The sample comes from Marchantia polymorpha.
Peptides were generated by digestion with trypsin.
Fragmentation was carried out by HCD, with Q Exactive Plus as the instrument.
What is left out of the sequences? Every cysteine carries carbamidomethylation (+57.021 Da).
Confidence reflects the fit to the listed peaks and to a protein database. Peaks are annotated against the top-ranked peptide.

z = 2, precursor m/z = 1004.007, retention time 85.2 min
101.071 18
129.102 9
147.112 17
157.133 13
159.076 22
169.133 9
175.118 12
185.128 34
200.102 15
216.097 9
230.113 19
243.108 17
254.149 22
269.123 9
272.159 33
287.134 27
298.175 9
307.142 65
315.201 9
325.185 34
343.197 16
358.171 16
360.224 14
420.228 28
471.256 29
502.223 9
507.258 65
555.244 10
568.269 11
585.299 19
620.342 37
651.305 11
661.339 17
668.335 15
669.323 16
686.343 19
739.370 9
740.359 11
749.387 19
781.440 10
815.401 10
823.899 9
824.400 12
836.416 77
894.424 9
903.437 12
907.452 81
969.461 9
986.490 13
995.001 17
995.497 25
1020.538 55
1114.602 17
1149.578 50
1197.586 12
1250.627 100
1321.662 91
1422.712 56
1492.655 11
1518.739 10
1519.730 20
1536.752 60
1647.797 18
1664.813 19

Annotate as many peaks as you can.
147.112 [y1], 307.142 [y2], 420.228 [y3], 507.258 [y4], 620.342 [y5], 749.387 [y6], 836.416 [y7], 907.452 [y8], 1020.538 [y9], 1149.578 [y10], 1250.627 [y11], 1321.662 [y12], 661.339 [y12++], 1422.712 [y13], 1536.752 [y14], 1664.813 [y15], 185.128 [b2], 272.159 [b3], 343.197 [b4], 471.256 [b5], 585.299 [b6], 686.343 [b7], 129.102 [y1-H2O], 1518.739 [y14-H2O], 1519.730 [y14-NH3], 1647.797 [y15-NH3], 823.899 [y15-H2O++], 824.400 [y15-NH3++], 903.437 [y17-NH3++], 254.149 [b3-H2O], 325.185 [b4-H2O], 568.269 [b6-NH3], 668.335 [b7-H2O], 669.323 [b7-NH3], 739.370 [b8-H2O], 740.359 [b8-NH3], 969.461 [b10-H2O], 157.133 [a2], 315.201 [a4], 995.001 [prec-H2O++], 995.497 [prec-NH3++], 159.076 [AS internal], 200.102 [AQ internal], 216.097 [NT internal], 230.113 [ASA internal], 243.108 [QN internal], 269.123 [SAQ-H2O internal], 287.134 [SAQ internal], 358.171 [ASAQ internal], 101.071 [imm Q]

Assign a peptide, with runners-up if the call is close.
LASAQNTATELASELSLCK, 0.99